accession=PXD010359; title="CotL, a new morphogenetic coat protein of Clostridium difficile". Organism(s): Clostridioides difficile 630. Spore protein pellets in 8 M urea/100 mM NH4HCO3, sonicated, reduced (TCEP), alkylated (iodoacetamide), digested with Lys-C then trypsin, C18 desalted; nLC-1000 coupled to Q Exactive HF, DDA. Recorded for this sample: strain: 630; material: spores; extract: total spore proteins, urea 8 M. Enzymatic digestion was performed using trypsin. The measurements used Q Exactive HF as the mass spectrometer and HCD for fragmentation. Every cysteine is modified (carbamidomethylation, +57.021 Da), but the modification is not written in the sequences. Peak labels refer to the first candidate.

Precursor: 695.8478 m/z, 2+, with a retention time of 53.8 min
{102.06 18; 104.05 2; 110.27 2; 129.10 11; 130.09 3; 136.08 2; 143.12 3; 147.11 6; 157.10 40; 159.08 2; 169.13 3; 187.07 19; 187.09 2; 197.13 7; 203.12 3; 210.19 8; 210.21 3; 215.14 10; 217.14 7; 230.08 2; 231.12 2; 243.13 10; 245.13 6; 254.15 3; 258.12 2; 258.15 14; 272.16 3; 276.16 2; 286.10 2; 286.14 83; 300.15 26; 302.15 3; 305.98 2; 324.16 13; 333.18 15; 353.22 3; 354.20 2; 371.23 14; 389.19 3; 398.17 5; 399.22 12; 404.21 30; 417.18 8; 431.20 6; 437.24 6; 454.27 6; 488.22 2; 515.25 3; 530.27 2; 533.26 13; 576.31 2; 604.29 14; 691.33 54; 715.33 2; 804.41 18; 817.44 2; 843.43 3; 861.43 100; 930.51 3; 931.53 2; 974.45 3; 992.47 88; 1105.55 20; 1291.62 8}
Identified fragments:
* 102.06 = imm(E)
* 104.05 = imm(M)
* 129.10 = a2
* 130.09 = y1-NH3
* 147.11 = y1
* 157.10 = b2
* 159.08 = internal SA
* 187.07 = internal GE
* 215.14 = internal EI-CO
* 217.14 = internal IM-CO
* 243.13 = internal EI
* 245.13 = internal IM
* 254.15 = internal ISA-H2O
* 258.15 = a3
* 272.16 = internal ISA
* 276.16 = y2
* 286.14 = b3
* 300.15 = internal GEI
* 302.15 = internal IMG
* 333.18 = y3
* 371.23 = a4
* 389.19 = internal MGIS
* 399.22 = b4
* 404.21 = y4
* 431.20 = internal GEIM
* 515.25 = y5-H2O
* 530.27 = b5
* 533.26 = y5
* 604.29 = y6
* 691.33 = y7
* 804.41 = y8
* 861.43 = y9
* 974.45 = y10-H2O
* 992.47 = y10
* 1105.55 = y11
* 1291.62 = y13
Candidates, best first: {"VGEIMGISAEAGEK": "high, 99%"}
Modifications: none | Molecular formula: C58H99N15O22S | Theoretical neutral mass: 1389.6810 Da | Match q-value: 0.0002 | Protein's organism: Clostridioides difficile | Precursor neutral mass: 1389.681 Da